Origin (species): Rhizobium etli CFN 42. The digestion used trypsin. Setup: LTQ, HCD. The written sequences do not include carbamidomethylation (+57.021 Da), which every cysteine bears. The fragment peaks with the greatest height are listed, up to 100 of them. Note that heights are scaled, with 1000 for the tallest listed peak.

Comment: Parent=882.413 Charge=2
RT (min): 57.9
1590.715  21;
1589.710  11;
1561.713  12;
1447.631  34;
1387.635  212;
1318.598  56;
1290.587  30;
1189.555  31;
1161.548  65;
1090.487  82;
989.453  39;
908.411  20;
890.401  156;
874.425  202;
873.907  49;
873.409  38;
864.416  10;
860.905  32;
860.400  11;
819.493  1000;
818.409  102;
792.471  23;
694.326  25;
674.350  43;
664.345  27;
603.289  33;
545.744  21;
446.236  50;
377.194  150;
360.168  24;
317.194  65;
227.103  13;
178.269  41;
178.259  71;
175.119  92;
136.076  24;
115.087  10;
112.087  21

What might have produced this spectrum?
YGRPEATDAEVEEAAR
ID confidence: 99%

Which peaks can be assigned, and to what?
{"imm. R-NH3": 112.087, "imm. Y": 136.076, "y1": 175.119, "PE internal": 227.103, "y3": 317.194, "b3-NH3": 360.168, "b3": 377.194, "y4": 446.236, "b10++": 545.744, "b5": 603.289, "y6": 674.350, "y13++": 694.326, "p-H2O++": 873.409, "p-NH3++": 873.907, "y8": 874.425, "b8": 890.401, "y9": 989.453, "b10": 1090.487, "y11": 1161.548, "b11": 1189.555, "y12": 1290.587, "b12": 1318.598, "y13": 1387.635, "b13": 1447.631, "a15": 1561.713, "b15": 1589.710, "b15 isotope": 1590.715}

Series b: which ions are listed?
b3, b5, b8, b10, b11, b12, b13 and b15.

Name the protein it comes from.
Probable multidrug ABC transporter, ATP binding protein (RHE_CH00171, Q2KDU0), residues 447 to 462.

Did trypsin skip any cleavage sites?
Missed sites: 0.